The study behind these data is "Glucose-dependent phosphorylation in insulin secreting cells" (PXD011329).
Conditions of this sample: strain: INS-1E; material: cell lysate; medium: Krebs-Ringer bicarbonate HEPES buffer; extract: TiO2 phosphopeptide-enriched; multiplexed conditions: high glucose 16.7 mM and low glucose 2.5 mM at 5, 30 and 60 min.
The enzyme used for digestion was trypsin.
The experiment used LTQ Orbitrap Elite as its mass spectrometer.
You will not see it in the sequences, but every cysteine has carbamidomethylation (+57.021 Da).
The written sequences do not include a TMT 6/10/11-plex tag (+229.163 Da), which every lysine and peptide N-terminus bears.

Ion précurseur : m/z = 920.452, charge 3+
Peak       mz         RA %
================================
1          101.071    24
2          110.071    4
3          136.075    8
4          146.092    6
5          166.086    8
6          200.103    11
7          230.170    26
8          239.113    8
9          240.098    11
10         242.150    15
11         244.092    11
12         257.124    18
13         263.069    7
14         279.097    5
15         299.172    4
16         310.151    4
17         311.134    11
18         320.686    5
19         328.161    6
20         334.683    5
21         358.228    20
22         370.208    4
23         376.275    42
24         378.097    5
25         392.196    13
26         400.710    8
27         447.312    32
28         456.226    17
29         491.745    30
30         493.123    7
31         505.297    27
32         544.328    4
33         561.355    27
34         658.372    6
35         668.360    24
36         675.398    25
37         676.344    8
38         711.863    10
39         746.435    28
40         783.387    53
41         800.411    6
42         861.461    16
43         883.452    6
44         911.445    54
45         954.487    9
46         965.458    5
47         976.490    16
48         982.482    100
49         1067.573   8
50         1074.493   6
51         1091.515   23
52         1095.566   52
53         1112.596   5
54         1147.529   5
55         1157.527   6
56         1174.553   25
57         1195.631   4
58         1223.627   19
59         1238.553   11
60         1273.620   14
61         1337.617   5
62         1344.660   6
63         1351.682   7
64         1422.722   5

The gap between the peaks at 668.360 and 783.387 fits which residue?
The peaks are 115.027 apart, matching aspartate (D) with residue mass 115.027.

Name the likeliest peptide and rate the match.
QFYDQALQQAVM[+15.9949]DDDANNAK, probability 0.99

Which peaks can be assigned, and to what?
mz,ion
101.071,immonium Q
136.075,immonium Y
200.103,internal-QA
230.170,whole tag
242.150,internal-LQ
244.092,internal-DQ
257.124,internal-QQ
263.069,internal-M[+15.9949]D
279.097,internal-YD
299.172,internal-QAV
328.161,internal-QQA
358.228,b1+
370.208,internal-LQQ
376.275,y1+
378.097,internal-M[+15.9949]DD
447.312,y2+
493.123,internal-M[+15.9949]DDD
505.297,b2+
544.328,y3-NH3+
561.355,y3+
658.372,y4-NH3+
668.360,b3+
675.398,y4+
746.435,y5+
783.387,b4+
861.461,y6+
883.452,a5+
911.445,b5+
954.487,a6+
965.458,b6-NH3+
976.490,y7+
982.482,b6+
1067.573,a7+
1074.493,y8-NH3+
1091.515,y8+
1095.566,b7+
1174.553,y9-CH4SO+
1195.631,a8+
1223.627,b8+
1238.553,y9+
1273.620,y10-CH4SO+
1337.617,y10+
1344.660,y11-CH4SO+
1351.682,b9+
1422.722,b10+

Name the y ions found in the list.
y1, y2, y3, y4, y5, y6, y7, y8, y9 and y10.